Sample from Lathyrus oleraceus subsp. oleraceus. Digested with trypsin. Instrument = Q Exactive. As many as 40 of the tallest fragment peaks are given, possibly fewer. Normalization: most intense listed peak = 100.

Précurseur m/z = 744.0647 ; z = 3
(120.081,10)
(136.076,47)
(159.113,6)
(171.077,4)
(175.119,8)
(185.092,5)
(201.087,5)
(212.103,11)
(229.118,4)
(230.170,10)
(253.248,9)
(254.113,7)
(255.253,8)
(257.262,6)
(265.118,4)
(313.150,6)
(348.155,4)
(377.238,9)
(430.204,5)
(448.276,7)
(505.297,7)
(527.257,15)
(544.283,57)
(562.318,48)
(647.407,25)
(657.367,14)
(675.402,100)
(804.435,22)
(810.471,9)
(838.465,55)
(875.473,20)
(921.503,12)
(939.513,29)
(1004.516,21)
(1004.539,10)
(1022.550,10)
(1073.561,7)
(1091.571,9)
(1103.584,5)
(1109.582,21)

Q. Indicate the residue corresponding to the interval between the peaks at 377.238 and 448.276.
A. The separation is 71.038, consistent with alanine (A) at residue mass 71.037.

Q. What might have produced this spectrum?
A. (tmt)-FAGGLYTTSVEAFIPNTGR
Est. probability: 99%

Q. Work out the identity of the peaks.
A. F immonium at 120.081; Y immonium at 136.076; y1 at 175.119; internal-EA at 201.087; internal-PN at 212.103; internal-VE at 229.118; cleaved tag at 230.170; internal-YT at 265.118; internal-PNT at 313.150; internal-EAF at 348.155; b1 at 377.238; y4-NH3 at 430.204; b2 at 448.276; b3 at 505.297; y5-NH3 at 527.257; y5 at 544.283; b4 at 562.318; a5 at 647.407; y6 at 657.367; b5 at 675.402; y7 at 804.435; a6 at 810.471; b6 at 838.465; y8 at 875.473; b7-H2O at 921.503; b7 at 939.513; y9 at 1004.516; b8-H2O at 1022.550; y10 at 1103.584; b9-H2O at 1109.582